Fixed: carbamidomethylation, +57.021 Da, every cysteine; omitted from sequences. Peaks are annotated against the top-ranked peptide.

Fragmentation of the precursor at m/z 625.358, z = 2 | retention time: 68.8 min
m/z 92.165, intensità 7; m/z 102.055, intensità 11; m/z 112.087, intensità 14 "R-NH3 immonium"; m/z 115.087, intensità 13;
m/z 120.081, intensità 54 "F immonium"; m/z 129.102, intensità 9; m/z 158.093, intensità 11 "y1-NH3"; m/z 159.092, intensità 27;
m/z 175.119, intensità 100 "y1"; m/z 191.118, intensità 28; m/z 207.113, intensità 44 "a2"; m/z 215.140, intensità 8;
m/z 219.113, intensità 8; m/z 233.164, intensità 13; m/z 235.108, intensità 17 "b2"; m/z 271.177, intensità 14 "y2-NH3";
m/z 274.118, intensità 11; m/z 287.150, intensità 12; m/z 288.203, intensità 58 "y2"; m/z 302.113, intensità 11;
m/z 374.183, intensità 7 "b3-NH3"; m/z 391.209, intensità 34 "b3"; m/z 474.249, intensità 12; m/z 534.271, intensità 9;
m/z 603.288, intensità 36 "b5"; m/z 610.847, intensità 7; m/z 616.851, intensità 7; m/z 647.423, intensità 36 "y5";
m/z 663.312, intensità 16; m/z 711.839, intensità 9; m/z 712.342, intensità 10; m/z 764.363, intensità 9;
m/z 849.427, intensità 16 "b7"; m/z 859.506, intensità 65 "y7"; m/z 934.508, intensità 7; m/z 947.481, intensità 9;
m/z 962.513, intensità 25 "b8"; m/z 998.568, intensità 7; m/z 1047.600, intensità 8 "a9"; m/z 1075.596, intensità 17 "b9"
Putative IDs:
1. SFRPDFVLIR	99%
Modified residues: none | Monoisotopic mass: 1248.6979 Da | Matched intensity: 68% | Bond coverage: 6 of 9 | Protein match: Synapsin-2 (Syn2, Q64332) | Residues whose order the peaks leave open: S1-F2, P4-D5, F6-V7

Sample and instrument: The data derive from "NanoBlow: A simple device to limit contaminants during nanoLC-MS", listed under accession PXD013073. Species: Mus musculus. Sample details: material: brain tryptic digest; dose: 100 ng peptide injected. Protein cleavage by trypsin. The peptide ions were fragmented by HCD; the mass spectrometer was Q Exactive.